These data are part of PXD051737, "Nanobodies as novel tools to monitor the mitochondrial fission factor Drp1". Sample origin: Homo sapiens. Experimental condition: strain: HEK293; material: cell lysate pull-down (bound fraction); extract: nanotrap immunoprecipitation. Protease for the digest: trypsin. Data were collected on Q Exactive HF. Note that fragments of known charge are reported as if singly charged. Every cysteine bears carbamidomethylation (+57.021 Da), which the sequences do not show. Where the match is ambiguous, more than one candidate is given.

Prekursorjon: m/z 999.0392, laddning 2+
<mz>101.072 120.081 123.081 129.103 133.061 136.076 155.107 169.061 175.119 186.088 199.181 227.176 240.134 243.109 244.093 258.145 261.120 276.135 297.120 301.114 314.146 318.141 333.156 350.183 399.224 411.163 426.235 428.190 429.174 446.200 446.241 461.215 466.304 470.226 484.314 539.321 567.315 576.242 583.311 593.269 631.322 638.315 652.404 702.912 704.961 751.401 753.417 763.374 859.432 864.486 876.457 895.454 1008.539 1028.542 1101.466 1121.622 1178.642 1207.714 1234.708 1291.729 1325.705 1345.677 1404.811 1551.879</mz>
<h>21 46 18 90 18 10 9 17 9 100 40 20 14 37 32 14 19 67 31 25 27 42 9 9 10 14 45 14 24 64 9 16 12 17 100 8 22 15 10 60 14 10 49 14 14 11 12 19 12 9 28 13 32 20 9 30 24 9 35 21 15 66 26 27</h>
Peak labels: 101.072 immonium Q | 120.081 immonium F | 133.061 y1+ | 186.088 internal QG | 199.181 a2+ | 227.176 b2+ | 240.134 internal KE-H2O | 243.109 y2-H2O+ | 244.093 y2-NH3+ | 258.145 internal KE | 261.120 y2+ | 276.135 internal FQ | 301.114 y3-NH3+ | 314.146 internal QGQ | 318.141 y3+ | 333.156 internal FQG | 426.235 internal KEPA | 428.190 y4-H2O+ | 429.174 y4-NH3+ | 446.200 y4+ | 446.241 internal GLFQ | 461.215 internal FQGQ | 466.304 b4-H2O+ | 470.226 internal PDSGL | 484.314 b4+ | 576.242 y5-NH3+ | 583.311 internal PDSGLL | 593.269 y5+ | 652.404 b6+ | 702.912 b14++ | 763.374 y7+ | 859.432 y8-NH3+ | 864.486 b8+ | 876.457 y8+ | 1008.539 b10+ | 1121.622 b11+ | 1234.708 b12+ | 1291.729 b13+ | 1345.677 y13+ | 1404.811 b14+ | 1551.879 b15+
Assignment: LIKEPAPDSGLLGLFQGQN
Est. probability: 0.99
Modified residues: none
Formula: C90H145N23O28
Theoretical neutral mass: 1996.0629 Da
Matched intensity: 76%
Bonds covered: 13 of 18
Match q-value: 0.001
Protein: Isochorismatase domain-containing protein 2 (ISOC2, Q96AB3)
Position in protein: 183-201
Measured neutral mass: 1996.064 Da
Cleavage: one end was not made by the enzyme